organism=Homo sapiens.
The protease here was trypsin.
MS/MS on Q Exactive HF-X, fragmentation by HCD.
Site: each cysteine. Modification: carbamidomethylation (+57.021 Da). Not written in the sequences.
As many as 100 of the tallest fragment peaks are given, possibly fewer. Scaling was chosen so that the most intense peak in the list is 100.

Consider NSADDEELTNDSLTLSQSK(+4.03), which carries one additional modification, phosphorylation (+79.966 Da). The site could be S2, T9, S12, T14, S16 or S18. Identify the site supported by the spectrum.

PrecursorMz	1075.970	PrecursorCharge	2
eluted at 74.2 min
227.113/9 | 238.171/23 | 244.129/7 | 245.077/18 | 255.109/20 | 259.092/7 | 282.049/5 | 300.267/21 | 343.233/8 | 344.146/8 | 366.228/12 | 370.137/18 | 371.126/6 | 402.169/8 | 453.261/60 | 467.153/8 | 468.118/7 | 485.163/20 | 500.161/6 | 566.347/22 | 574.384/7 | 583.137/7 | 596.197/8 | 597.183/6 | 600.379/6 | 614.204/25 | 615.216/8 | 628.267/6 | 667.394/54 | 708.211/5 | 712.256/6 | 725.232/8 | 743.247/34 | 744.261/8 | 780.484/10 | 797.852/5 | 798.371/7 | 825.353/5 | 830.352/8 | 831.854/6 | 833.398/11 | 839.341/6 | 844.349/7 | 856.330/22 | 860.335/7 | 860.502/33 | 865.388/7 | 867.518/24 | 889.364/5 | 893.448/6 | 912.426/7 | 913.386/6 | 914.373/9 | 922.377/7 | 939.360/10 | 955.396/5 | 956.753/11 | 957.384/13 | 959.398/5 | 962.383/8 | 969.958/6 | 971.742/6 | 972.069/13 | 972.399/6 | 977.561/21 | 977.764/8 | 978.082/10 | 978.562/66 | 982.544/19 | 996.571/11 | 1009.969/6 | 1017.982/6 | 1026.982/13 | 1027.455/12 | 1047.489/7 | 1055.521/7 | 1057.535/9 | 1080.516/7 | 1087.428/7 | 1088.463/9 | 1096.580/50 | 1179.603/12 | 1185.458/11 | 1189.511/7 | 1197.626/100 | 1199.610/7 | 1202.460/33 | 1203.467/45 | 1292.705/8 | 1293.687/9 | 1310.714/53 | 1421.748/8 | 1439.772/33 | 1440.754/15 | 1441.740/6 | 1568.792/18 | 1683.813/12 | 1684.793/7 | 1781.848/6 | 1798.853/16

Agreement with y11 at 1197.626, y12 at 1310.714 and y13 at 1439.772 is found for S2 but not for T9. It is S2, and not S12, that fits y10 at 1096.580, y11 at 1197.626 and y12 at 1310.714. Looking at y6 at 667.394, y11 at 1197.626 and y12 at 1310.714, the match is with S2, not with T14. So it is S2: NS(+79.97)ADDEELTNDSLTLSQSK(+4.03).

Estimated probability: 99%
Ion assignments:
238.171 → y2
245.077 → int. DE
255.109 → b3-H3PO4
259.092 → int. EE
282.049 → b2
366.228 → y3
370.137 → b4-H3PO4
453.261 → y4
468.118 → b4
485.163 → b5-H3PO4
566.347 → y5
583.137 → b5
614.204 → b6-H3PO4
667.394 → y6
743.247 → b7-H3PO4
780.484 → y7
833.398 → y15-H2O++
856.330 → b8-H3PO4
867.518 → y8
957.384 → b9-H3PO4
969.958 → y18-H3PO4++
982.544 → y9
1026.982 → parent-H3PO4++
1096.580 → y10
1179.603 → y11-H2O
1197.626 → y11
1292.705 → y12-H2O
1293.687 → y12-NH3
1310.714 → y12
1421.748 → y13-H2O
1439.772 → y13
1568.792 → y14
1683.813 → y15
1781.848 → y16-NH3
1798.853 → y16